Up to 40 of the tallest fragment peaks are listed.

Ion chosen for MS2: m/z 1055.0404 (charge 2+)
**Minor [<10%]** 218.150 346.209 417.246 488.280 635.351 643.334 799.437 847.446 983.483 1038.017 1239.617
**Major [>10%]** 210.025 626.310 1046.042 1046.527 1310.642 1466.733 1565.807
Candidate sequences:
1. QATDKVGVAQQYNAFAAQAK: 99%
Elemental formula: C92H145N27O30
Monoisotopic mass: 2108.0651 Da
Mass error: +0.6 ppm
Matched intensity: 90%
Bonds covered: 11 of 19
Order taken from the database: Q1-D4, G7-V8, Y12-A14, A19-K20
Identified fragments:
- 218.150: y2
- 346.209: y3
- 417.246: y4
- 488.280: y5
- 626.310: b6-NH3
- 635.351: y6
- 643.334: b6
- 799.437: b8
- 847.446: y16++
- 983.483: y9
- 1046.042: parent-H2O++
- 1046.527: parent-NH3++
- 1239.617: y11
- 1310.642: y12
- 1466.733: y14
- 1565.807: y15

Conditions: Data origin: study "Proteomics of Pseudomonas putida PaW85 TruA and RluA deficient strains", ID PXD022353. Derived from Pseudomonas putida KT2440. Experimental condition: strain: PaW85 (KT2440 isogenic); material: whole cells; genotype: rluA deletion; medium: M9 glucose + casamino acids; time: mid-log phase. The protein sample was treated with trypsin for digestion. Analysis was carried out on LTQ Orbitrap XL.